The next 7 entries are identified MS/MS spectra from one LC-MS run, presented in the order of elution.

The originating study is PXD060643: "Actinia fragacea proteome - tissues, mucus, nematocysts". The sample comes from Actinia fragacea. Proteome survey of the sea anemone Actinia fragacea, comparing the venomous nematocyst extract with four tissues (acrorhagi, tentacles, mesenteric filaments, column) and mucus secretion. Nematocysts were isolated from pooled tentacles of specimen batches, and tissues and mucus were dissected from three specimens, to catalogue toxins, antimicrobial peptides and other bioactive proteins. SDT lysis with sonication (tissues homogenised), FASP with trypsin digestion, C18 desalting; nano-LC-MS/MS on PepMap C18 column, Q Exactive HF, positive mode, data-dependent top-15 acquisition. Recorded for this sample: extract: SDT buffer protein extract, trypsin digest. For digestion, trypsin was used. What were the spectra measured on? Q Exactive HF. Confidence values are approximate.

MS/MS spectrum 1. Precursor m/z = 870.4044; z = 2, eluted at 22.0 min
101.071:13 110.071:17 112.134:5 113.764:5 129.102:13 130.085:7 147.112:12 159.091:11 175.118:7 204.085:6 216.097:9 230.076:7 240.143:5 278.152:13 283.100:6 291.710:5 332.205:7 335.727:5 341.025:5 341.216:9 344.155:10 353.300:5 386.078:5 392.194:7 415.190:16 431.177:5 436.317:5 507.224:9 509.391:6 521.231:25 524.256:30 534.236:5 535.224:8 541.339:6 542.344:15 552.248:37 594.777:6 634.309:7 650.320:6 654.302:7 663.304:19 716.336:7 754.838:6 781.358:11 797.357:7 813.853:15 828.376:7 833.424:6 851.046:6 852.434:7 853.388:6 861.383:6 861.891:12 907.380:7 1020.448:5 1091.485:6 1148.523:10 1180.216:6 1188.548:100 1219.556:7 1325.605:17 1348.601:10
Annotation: 101.071 [immonium Q]; 110.071 [immonium H]; 129.102 [y1-H2O]; 130.085 [y1-NH3]; 147.112 [y1]; 216.097 [b2]; 278.152 [y2]; 344.155 [b3]; 392.194 [y3]; 415.190 [b4]; 521.231 [y4]; 524.256 [a5]; 534.236 [b5-H2O]; 535.224 [b5-NH3]; 552.248 [b5]; 594.777 [y11++]; 654.302 [y12-H2O++]; 663.304 [y6]; 797.357 [b15++]; 833.424 [b8]; 861.383 [prec-H2O++]; 861.891 [prec-NH3++]; 907.380 [y8]; 1020.448 [y9]; 1091.485 [y10]; 1148.523 [b11]; 1188.548 [y11]; 1219.556 [b12]; 1325.605 [y12]; 1348.601 [b13]
Possible peptides:
1. NTQAHPAIDEAAENMK (confidence 0.99)
Modifications: none; Calculated mass: 1738.7944 Da; Error: -0.1 ppm; Bonds covered: 13 of 15; Protein: Talin-2-like (LOC116304195, A0A6P8IU60); Residues: 1809-1824

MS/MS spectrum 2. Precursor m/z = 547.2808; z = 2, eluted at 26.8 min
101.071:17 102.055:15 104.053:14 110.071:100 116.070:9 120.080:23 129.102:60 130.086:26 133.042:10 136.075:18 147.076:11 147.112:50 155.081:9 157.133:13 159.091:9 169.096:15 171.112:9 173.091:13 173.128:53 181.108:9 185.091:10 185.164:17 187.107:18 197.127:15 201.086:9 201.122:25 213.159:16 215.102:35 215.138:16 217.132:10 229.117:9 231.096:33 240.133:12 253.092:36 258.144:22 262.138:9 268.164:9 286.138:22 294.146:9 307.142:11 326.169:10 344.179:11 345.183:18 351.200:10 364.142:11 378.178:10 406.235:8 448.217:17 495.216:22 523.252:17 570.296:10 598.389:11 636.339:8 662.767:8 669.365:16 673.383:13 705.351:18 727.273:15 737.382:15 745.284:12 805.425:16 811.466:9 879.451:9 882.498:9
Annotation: 101.071 [immonium Q]; 104.053 [immonium M]; 129.102 [y1-H2O]; 130.086 [y1-NH3]; 147.112 [y1]; 187.107 [a2]; 215.102 [b2]; 258.144 [a3]; 286.138 [b3]; 294.146 [y2]; 523.252 [y4]; 636.339 [y5]; 673.383 [y6-CH4SO]; 737.382 [y6]; 879.451 [y8]
Possible peptides:
1. VDAATITQM(+15.99)K (confidence 0.99)
Modifications: oxidation on M9; Calculated mass: 1092.5485 Da; Error: -1.3 ppm; Bonds covered: 7 of 9; Protein: 50 kDa hatching enzyme-like (LOC116289243, A0A6P8HHB5); Residues: 64-73

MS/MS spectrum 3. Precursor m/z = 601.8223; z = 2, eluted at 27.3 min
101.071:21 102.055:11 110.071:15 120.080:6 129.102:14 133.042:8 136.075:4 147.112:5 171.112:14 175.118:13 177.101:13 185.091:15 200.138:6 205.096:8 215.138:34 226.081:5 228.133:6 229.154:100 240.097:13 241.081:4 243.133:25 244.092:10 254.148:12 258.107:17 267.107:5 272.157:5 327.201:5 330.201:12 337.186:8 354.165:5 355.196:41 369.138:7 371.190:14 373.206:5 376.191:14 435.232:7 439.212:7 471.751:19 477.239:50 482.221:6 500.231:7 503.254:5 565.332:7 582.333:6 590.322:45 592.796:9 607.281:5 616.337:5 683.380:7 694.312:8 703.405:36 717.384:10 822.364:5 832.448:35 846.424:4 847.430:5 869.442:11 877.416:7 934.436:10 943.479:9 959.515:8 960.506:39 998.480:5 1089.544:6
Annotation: 101.071 [immonium Q]; 102.055 [immonium E]; 175.118 [y1]; 215.138 [a2]; 240.097 [internal EQ-H2O]; 243.133 [b2]; 258.107 [internal EQ]; 354.165 [b3-NH3]; 371.190 [b3]; 376.191 [y3]; 471.751 [y8-H2O++]; 477.239 [y4]; 482.221 [b4-H2O]; 500.231 [b4]; 590.322 [y5]; 703.405 [y6]; 832.448 [y7]; 943.479 [y8-NH3]; 960.506 [y8]; 1089.544 [y9]
Possible peptides:
1. LEQELITSNR (confidence 0.99)
Modifications: none; Calculated mass: 1201.6303 Da; Error: -0.2 ppm; Bonds covered: 8 of 9; Protein: Rootletin-like isoform X1 (LOC116290534, A0A6P8HCS5); Residues: 864-873

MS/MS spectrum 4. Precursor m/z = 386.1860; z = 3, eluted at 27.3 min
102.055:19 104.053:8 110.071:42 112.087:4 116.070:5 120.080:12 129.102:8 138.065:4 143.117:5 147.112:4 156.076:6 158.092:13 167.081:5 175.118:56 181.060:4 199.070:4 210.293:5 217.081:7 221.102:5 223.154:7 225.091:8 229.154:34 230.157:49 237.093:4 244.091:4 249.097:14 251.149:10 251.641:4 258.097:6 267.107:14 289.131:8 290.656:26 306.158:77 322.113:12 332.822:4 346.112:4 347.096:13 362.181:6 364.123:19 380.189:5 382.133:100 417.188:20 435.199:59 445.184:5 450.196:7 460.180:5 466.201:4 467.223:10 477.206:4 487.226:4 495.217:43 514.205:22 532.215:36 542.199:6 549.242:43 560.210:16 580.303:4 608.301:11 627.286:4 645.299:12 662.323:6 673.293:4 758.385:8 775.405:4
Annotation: 102.055 [immonium E]; 104.053 [immonium M]; 110.071 [immonium H]; 112.087 [immonium R-NH3]; 158.092 [y1-NH3]; 175.118 [y1]; 217.081 [a2]; 223.154 [internal HL-CO]; 244.091 [internal NE]; 249.097 [internal EH-H2O]; 251.149 [internal HL]; 267.107 [internal EH]; 289.131 [y2-NH3]; 306.158 [y2]; 362.181 [internal EHL-H2O]; 364.123 [b3-H2O]; 380.189 [internal EHL]; 382.133 [b3]; 417.188 [y3-H2O]; 435.199 [y3]; 467.223 [a4]; 477.206 [b4-H2O]; 495.217 [b4]; 532.215 [y4-NH3]; 549.242 [y4]; 580.303 [a5]; 608.301 [b5]; 645.299 [y5-NH3]; 662.323 [y5]; 758.385 [y6-NH3]; 775.405 [y6]
Possible peptides:
1. DEHLLNEMR (confidence 0.99)
Modifications: none; Calculated mass: 1155.5343 Da; Error: +1.7 ppm; Bonds covered: 6 of 8; Protein: Rootletin-like isoform X1 (LOC116290534, A0A6P8HCS5); Residues: 1359-1367

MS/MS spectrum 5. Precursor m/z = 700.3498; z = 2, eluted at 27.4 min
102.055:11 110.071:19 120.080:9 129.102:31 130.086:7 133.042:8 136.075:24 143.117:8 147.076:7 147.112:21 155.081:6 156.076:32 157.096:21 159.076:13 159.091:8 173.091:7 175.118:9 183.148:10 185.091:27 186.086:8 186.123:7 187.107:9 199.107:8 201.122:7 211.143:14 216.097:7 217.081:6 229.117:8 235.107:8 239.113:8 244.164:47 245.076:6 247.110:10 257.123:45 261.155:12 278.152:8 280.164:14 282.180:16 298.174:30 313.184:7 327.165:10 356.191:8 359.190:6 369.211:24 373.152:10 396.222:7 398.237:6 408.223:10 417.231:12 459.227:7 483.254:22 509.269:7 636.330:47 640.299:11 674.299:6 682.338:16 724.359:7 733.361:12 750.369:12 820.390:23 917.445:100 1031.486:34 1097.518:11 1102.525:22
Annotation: 129.102 [y1-H2O]; 130.086 [y1-NH3]; 147.112 [y1]; 157.096 [a2]; 185.091 [b2]; 186.086 [internal GGA]; 278.152 [y2]; 280.164 [b3-H2O]; 282.180 [internal PLA]; 298.174 [b3]; 369.211 [b4]; 396.222 [internal PLAN]; 459.227 [y10++]; 483.254 [b5]; 724.359 [b8]; 733.361 [y8]; 820.390 [y9]; 917.445 [y10]; 1031.486 [y11]; 1102.525 [y12]
Possible peptides:
1. SPLANPSGGAGNVMK (confidence 0.90)
Modifications: none; Calculated mass: 1398.6925 Da; Error: -5.4 ppm; Bonds covered: 9 of 14; Protein: Tudor domain-containing protein 15-like isoform X1 (LOC116300331, A0A6P8IC51)

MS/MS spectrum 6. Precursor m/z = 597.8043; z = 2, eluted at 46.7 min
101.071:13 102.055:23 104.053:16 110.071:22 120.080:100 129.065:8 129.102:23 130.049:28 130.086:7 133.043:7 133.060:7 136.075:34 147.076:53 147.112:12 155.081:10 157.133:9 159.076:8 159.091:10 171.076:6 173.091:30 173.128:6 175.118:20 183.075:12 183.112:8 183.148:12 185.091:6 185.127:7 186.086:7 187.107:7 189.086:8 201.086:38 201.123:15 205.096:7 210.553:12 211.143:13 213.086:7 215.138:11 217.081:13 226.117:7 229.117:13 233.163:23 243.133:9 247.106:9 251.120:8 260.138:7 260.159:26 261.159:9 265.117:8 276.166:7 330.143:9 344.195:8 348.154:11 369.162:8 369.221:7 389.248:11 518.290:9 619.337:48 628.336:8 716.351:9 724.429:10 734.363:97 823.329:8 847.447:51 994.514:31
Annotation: 102.055 [a1]; 120.080 [immonium F]; 173.091 [a2]; 175.118 [y1]; 183.075 [b2-H2O]; 189.086 [internal DT-CO]; 201.086 [b2]; 201.123 [internal LD-CO]; 215.138 [internal LT]; 217.081 [internal DT]; 229.117 [internal LD]; 233.163 [internal FL-CO]; 243.133 [internal EL]; 261.159 [internal FL]; 276.166 [y2]; 330.143 [b3-H2O]; 348.154 [b3]; 389.248 [y3]; 518.290 [y4]; 619.337 [y5]; 716.351 [y6-H2O]; 734.363 [y6]; 847.447 [y7]; 994.514 [y8]
Possible peptides:
1. EAFLDTELTR (confidence 0.99)
Modifications: none; Calculated mass: 1193.5928 Da; Error: +1.0 ppm; Bonds covered: 8 of 9

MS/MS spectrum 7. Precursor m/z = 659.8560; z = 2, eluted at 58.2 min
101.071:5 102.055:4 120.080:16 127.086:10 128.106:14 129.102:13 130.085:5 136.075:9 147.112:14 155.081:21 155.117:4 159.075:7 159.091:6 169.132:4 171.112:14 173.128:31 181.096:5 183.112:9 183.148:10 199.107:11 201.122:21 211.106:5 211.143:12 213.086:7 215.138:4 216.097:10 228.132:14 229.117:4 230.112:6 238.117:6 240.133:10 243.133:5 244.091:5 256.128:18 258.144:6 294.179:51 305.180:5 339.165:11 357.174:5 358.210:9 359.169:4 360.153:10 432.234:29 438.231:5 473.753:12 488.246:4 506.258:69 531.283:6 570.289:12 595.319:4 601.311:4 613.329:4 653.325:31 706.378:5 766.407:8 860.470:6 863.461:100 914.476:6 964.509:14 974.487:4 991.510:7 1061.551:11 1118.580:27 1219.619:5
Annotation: 120.080 [immonium F]; 127.086 [internal GP-CO]; 129.102 [y1-H2O]; 130.085 [y1-NH3]; 147.112 [y1]; 155.081 [internal GP]; 159.075 [internal TG]; 171.112 [internal PT-CO]; 173.128 [a2]; 181.096 [internal PT-H2O]; 183.112 [b2-H2O]; 183.148 [internal PL-CO]; 199.107 [internal PT]; 201.122 [b2]; 211.143 [internal PL]; 213.086 [internal PD]; 238.117 [internal TGP-H2O]; 240.133 [b3-H2O]; 256.128 [internal TGP]; 258.144 [b3]; 294.179 [y2]; 357.174 [internal TGPT]; 358.210 [internal PLF]; 360.153 [internal FPD]; 432.234 [y7++]; 438.231 [b5-H2O]; 473.753 [y8-H2O++]; 488.246 [y4-H2O]; 506.258 [y4]; 531.283 [y9++]; 570.289 [internal PLFPD]; 601.311 [y11-H2O++]; 653.325 [y5]; 766.407 [y6]; 863.461 [y7]; 964.509 [y8]; 1061.551 [y9]; 1118.580 [y10]; 1219.619 [y11]
Possible peptides:
1. VTGPTPLFPDFK (confidence 0.99)
Modifications: none; Calculated mass: 1317.6969 Da; Error: +0.4 ppm; Bonds covered: 10 of 11; Protein: Tether containing UBX domain for GLUT4-like (LOC116299499, A0A6P8IA33); Residues: 255-266